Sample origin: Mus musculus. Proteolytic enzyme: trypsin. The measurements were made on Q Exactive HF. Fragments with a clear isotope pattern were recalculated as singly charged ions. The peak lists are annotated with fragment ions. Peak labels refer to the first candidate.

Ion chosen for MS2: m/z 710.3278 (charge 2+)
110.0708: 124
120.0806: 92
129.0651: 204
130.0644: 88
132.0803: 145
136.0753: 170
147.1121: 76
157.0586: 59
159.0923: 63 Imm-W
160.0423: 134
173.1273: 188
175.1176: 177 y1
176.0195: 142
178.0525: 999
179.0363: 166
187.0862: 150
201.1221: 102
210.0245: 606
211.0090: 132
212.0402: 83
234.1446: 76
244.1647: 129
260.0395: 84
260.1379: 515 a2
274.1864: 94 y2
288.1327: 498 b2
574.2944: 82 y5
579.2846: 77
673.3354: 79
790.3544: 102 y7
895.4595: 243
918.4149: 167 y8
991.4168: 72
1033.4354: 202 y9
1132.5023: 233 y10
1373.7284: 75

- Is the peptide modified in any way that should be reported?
  None to report.

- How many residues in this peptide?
  Residues: 12.

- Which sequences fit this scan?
  TWVDQSENGEVR [firm, 99%]